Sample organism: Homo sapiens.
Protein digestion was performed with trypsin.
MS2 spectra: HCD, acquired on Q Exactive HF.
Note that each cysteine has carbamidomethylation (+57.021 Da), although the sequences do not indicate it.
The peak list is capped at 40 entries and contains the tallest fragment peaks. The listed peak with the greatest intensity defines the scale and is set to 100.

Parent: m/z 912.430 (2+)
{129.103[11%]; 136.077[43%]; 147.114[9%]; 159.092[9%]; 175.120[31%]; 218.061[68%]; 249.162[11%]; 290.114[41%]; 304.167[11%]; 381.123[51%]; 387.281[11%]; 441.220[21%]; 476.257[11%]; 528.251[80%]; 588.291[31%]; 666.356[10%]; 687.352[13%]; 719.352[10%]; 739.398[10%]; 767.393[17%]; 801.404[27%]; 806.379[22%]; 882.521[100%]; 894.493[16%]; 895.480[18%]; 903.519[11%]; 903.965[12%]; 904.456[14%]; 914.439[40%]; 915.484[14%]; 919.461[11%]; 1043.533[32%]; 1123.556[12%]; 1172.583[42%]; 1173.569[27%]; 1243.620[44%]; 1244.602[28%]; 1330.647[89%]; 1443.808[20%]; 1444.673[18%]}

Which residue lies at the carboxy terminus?
That is arginine (R).

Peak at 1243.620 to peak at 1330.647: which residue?
The gap equals 87.027 and corresponds to serine (S), which has a residue mass of 87.032.

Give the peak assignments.
175.120	y1
304.167	y2
441.220	y3
588.291	y4
687.352	y5
801.404	y6
1043.533	y8
1172.583	y9
1243.620	y10
1330.647	y11
218.061	b2
381.123	b3
136.077	imm. Y

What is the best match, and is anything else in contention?
1. GCYLSAEELNVFHER (confidence 99%)

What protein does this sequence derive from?
Guanine deaminase (GDA, Q9Y2T3), residues 280 to 294.

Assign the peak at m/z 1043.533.
The peak at m/z 1043.533 is assigned to y8, which represents the last 8 residues (ELNVFHER), charge 1+.

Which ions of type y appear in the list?
y1, y2, y3, y4, y5, y6, y8, y9, y10 and y11.